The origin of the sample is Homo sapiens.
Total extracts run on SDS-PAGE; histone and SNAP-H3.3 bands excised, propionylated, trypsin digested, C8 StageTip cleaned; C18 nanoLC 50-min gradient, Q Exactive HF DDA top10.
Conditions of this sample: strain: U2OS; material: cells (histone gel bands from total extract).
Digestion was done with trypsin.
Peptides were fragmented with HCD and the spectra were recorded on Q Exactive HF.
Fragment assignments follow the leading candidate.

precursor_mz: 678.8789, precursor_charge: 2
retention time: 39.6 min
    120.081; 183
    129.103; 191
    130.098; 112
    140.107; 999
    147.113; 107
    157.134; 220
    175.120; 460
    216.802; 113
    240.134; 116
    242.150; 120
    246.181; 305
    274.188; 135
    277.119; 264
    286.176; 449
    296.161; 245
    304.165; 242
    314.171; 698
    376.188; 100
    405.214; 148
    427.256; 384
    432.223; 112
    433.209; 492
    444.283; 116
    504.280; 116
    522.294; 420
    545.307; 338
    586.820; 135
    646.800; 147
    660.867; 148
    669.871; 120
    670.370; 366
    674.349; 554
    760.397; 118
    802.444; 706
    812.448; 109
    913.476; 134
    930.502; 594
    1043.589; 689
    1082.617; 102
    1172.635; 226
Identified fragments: y1 +R = 175.120 | y2 +E = 304.165 | y3 +Q = 432.223 | y4 +L = 545.307 | y5 +E = 674.349 | y6 +K = 802.444 | y7 +Q = 930.502 | y8 +L = 1043.589 | y8 2+ = 522.294 | y9 +E = 1172.635 | y9 2+ = 586.820 | b2 +K(prop)E = 314.171 | b3 +L = 427.256 | b6 +QKE = 812.448 | y7-NH3 = 913.476 | b2-H2O = 296.161 | a1 = 157.134 | a2 = 286.176 | parent-H2O 2+ = 669.871 | parent-NH3 2+ = 670.370 | internal LQ = 242.150
Suggested sequence: K(prop)ELQKELQER (medium, 75%); (prop)-KELQKELQER (very low, 15%)
Protein match: eIF5-mimic protein 1 (BZW2, Q9Y6E2)